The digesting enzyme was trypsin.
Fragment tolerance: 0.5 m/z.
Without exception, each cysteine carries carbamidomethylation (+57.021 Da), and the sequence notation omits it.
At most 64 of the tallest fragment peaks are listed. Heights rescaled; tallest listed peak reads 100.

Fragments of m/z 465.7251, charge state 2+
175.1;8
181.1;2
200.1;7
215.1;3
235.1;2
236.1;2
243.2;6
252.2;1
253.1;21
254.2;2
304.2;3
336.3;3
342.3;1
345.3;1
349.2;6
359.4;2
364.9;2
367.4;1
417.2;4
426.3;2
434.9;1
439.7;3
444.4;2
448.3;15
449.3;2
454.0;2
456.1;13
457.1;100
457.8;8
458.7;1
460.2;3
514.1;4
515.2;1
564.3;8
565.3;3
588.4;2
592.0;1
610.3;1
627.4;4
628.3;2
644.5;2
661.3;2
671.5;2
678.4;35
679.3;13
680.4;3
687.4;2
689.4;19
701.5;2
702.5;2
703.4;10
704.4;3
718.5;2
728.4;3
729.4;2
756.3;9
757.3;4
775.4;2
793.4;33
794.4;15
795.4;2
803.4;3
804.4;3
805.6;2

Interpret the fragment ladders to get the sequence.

Precursor m/z 465.7251, charge 2+, neutral mass 929.436 Da.

y ladder, read from the C-terminal end, beginning with water plus a proton (19.018):
y1 175.1: +156.1 = R
y2 304.2: +129.1 = E
y3 417.2: +113.0 = L/I
y4 564.3: +147.1 = F
y5 678.4: +114.1 = N
y6 793.4: +115.0 = D
What is left from the last y ion to MH+: 137.0 = H

b ladder, read from the N-terminal end, beginning with a proton (1.007):
b2 253.1: +252.1 = a gap consistent with D + H
b4 514.1: +261.0 = a gap consistent with C(+57.02) + T, or F + N, or M(+15.99) + N
b5 627.4: +113.3 = L/I
b6 756.3: +128.9 = E
MH+ minus water minus the last b ion: 156.1 = R

The matching peptide is HDNFIER; 929.436 Da is its calculated mass. The ladders do not distinguish L from I.

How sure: confident, 99%
Peaks accounted for: y1 = 175.1; y2 = 304.2; y3 = 417.2; y4 = 564.3; y5 = 678.4; y6 = 793.4; b2 = 253.1; b4 = 514.1; b5 = 627.4; b6 = 756.3; y5-17 = 661.3; b3-18 = 349.2; a6 = 728.4; precursor-18^2 = 457.1; b4 iso1 = 515.2; y4 iso1 = 565.3; b5 iso1 = 628.3; y5 iso1 = 679.3; b6 iso1 = 757.3; y6 iso1 = 794.4